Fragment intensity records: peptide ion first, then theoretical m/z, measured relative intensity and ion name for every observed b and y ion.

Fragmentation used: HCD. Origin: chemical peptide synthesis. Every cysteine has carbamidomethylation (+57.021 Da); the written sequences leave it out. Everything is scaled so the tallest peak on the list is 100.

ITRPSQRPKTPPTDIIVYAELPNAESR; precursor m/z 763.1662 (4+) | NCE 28
175.119 2 y1
215.139 1 b2
262.151 3 y2
337.167 14 y6++
393.709 3 y7++
420.246 2 b7++
462.231 2 y4
525.958 8 b14+++
563.653 29 b15+++
575.280 3 y10++
576.274 4 y5
601.348 35 b16+++
634.370 23 b17+++
673.326 100 y6
688.725 9 b18+++
712.404 5 b19+++
755.418 15 b20+++
786.410 20 y7
788.434 16 b14++
793.113 3 b21+++
844.976 32 b15++
901.518 35 b16++
915.453 29 y8
951.052 33 b17++
986.490 22 y9
1032.584 5 b18++
1068.102 2 b19++
1132.624 14 b20++
1149.553 22 y10
1189.166 2 b21++
1248.622 8 y11

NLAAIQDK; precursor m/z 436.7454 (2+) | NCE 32
147.113 9 y1
228.134 33 b2
262.140 26 y2
299.171 12 b3
370.208 2 b4
390.198 31 y3
503.282 28 y4
574.320 46 y5
645.357 100 y6
758.441 4 y7

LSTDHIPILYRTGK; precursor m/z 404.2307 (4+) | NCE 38
147.113 24 y1
201.123 12 b2
204.134 5 y2
305.182 13 y3
461.283 12 y4
474.287 10 y8++
554.257 51 b5
624.346 70 y5
737.430 100 y6
764.394 3 b7
850.515 25 y7
947.567 38 y8

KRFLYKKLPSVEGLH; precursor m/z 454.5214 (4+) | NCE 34
156.077 100 y1
216.640 1 b3++
269.161 8 y2
273.182 1 b4++
277.650 1 y5++
285.203 2 b2
322.208 1 b7+++
326.182 19 y3
327.191 3 y9+++
354.713 1 b5++
359.903 1 b8+++
369.693 6 y7++
392.253 2 b9+++
418.761 4 b6++
421.264 4 b10+++
432.272 1 b3
455.225 26 y4
482.808 4 b7++
497.301 1 b12+++
516.308 1 b13+++
539.350 13 b8++
545.356 3 b4
554.293 6 y5
587.877 1 b9++
631.393 5 b10++
635.861 1 y11++
641.325 6 y6
680.927 1 b11++
692.403 1 y12++
708.419 5 b5
738.378 3 y7
773.959 1 b13++
836.514 5 b6
851.462 1 y8
964.609 1 b7
979.557 1 y9
1077.693 1 b8

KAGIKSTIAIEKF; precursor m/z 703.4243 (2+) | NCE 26
166.086 24 y1
200.139 5 b2
294.181 70 y2
370.245 15 b4
423.224 39 y3
435.774 7 b9++
492.316 8 b10++
498.340 14 b5
536.308 6 y4
556.837 33 b11++
603.858 14 y11++
607.345 14 y5
620.885 100 b12++
639.377 38 y12++
686.420 6 b7
799.504 20 b8
870.541 38 b9
908.509 16 y8
983.625 75 b10
1036.604 10 y9
1112.667 91 b11
1206.709 7 y11

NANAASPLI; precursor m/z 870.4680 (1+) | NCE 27
186.087 28 b2
245.186 11 y2
300.130 20 b3
342.239 100 y3
371.167 54 b4
429.271 72 y4
442.204 40 b5
500.308 4 y5
529.237 74 b6
571.345 3 y6
626.289 3 b7
685.388 3 y7
739.373 14 b8

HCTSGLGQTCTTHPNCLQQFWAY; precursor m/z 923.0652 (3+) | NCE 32
182.081 36 y1
253.118 32 y2
298.097 81 b2
399.145 8 b3
439.198 17 y3
471.709 14 b9++
486.177 7 b4
543.198 16 b5
656.282 46 b6
713.304 18 b7
721.301 12 b13++
826.849 14 b15++
841.362 24 b8
906.864 80 b16++
942.410 11 b9
963.406 77 b17++
963.917 46 y15++
1027.435 95 b18++
1027.946 83 y16++
1091.465 100 b19++
1164.999 42 b20++
1304.536 11 b12
1441.595 41 b13

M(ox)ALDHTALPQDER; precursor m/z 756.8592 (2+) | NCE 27
175.119 21 y1
304.162 96 y2
644.300 91 y5
647.823 23 y11++
685.297 24 b6
756.334 100 b7
869.419 57 b8
929.469 59 y8
1066.528 30 y9
1181.555 24 y10
1209.557 25 b11

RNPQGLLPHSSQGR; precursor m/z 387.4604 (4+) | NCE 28
175.119 11 y1
184.606 2 b3++
232.140 4 y2
248.635 3 b4++
271.151 61 b2
277.146 1 b5++
336.165 45 y6++
360.199 4 y3
368.204 5 b3
384.691 100 y7++
426.230 10 y12+++
439.234 3 b12+++
441.233 16 y8++
447.231 11 y4
496.263 4 b4
526.286 26 y10++
534.263 40 y5
553.284 11 b5
590.315 3 y11++
666.368 4 b6
671.322 15 y6
768.375 50 y7
881.459 2 y8

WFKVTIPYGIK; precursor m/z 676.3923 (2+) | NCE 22
147.113 8 y1
260.197 2 y2
317.218 5 y3
334.155 40 b2
462.250 20 b3
509.818 100 y9++
546.797 3 b9++
561.318 45 b4
577.334 34 y5
583.353 27 y10++
603.340 2 b10++
662.366 9 b5
690.419 17 y6
775.450 15 b6
791.466 69 y7
872.503 2 b7
890.535 72 y8
1018.630 43 y9
1035.566 2 b8
1092.588 4 b9
1165.698 5 y10
1205.672 6 b10

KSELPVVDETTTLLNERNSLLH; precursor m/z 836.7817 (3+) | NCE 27
156.077 100 y1
216.134 5 b2
269.161 23 y2
345.177 5 b3
370.214 3 y6++
458.261 23 b4
655.365 3 y11++
756.412 4 y13++
820.934 4 y14++
820.941 4 b15++
878.447 7 y15++
927.981 8 y16++
982.506 12 y8
1026.042 68 y18++
1095.591 8 y9
1120.592 13 b20++
1147.105 6 y20++
1177.134 42 b21++
1190.621 11 y21++

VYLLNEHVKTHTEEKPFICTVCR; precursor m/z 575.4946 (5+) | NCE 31
175.119 10 y1
263.139 43 b2
335.150 10 y2
348.152 8 y5++
376.223 3 b3
404.694 3 y6++
434.218 18 y3
526.754 32 y8++
535.266 43 y4
559.601 11 y13+++
590.802 11 y9++
635.982 7 y15+++
655.323 9 y10++
669.005 12 y16+++
695.296 100 y5
714.691 34 y17+++
718.388 2 b12++
719.844 7 y11++
757.705 14 y18+++
770.368 28 y12++
780.400 8 b19+++
795.719 57 y19+++
808.380 36 y6
833.414 41 y20+++
838.898 6 y13++
871.109 7 y21+++
889.422 10 y14++
953.469 19 y15++
955.449 16 y7
1003.003 8 y16++
1052.502 93 y8
1071.533 3 y17++
1180.597 3 y9

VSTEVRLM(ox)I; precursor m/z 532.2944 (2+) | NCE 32
132.102 7 y1
187.108 39 b2
279.137 8 y2
288.155 1 b3
336.687 1 b6++
392.221 4 y3
393.229 1 b7++
417.198 5 b4
439.244 4 y7++
548.323 27 y4
647.391 83 y5
672.367 8 b6
776.433 66 y6
785.452 4 b7
877.481 100 y7
932.487 4 b8
964.513 98 y8